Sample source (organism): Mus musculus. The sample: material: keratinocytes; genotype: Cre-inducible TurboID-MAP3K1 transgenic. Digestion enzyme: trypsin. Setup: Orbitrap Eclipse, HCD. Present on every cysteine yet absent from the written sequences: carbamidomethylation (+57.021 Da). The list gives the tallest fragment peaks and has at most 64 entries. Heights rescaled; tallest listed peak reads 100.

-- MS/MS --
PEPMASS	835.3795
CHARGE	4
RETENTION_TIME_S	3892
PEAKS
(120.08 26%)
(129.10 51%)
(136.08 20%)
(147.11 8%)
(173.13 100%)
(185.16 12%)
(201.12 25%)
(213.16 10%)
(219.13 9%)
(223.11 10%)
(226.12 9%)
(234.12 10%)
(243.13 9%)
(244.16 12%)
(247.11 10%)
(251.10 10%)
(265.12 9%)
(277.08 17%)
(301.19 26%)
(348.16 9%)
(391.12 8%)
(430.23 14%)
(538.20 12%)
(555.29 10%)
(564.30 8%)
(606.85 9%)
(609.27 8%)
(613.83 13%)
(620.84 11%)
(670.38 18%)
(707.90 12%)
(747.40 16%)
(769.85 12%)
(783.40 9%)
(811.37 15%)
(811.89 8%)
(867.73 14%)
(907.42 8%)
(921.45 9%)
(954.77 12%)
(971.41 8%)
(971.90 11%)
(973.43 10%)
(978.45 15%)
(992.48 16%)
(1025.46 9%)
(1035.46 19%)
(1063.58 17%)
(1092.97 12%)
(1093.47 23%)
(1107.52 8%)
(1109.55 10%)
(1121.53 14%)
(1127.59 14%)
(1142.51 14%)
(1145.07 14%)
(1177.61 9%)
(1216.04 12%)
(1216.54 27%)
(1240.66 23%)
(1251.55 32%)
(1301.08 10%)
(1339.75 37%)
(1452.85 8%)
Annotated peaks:
| m/z | ion |
|---|---|
| 147.11 | y_1 |
| 244.16 | y_2 |
| 301.19 | y_3 |
| 430.23 | y_4 |
| 747.40 | y_7 |
| 907.42 | y_8 |
| 978.45 | y_9 |
| 1107.52 | y_10 |
| 811.37 | y_15++ |
| 971.41 | y_17++ |
| 1035.46 | y_18++ |
| 1092.97 | y_19++ |
| 1142.51 | y_20++ |
| 1216.04 | y_21++ |
| 1251.55 | y_22++ |
| 1301.08 | y_23++ |
| 867.73 | y_23+++ |
| 954.77 | y_25+++ |
| 201.12 | b_2 |
| 348.16 | b_3 |
| 1216.54 | b_21++ |
| 129.10 | y_1-H2O |
| 173.13 | a_2 |
| 277.08 | int M[Oxidation]E |
| 391.12 | int M[Oxidation]EN |
| 538.20 | int M[Oxidation]ENF |
| 120.08 | imm F |
| 1093.47 | y_19++ M+1 |
Peptide: TVM[Oxidation]ENFVAFVDKCCAADDK[Methyl]EACFAVEGPK, probability 35%; or TVM[Oxidation]ENFVAFVDKCCAADDKE[Methyl]ACFAVEGPK, probability 25%; or TVM[Oxidation]ENFVAFVDKCCAAD[Methyl]DKEACFAVEGPK, probability 10%; or TVM[Oxidation]ENFVAFVDKCCAADD[Methyl]KEACFAVEGPK, probability 10%; or anything else, probability 20%
Organism: Bos taurus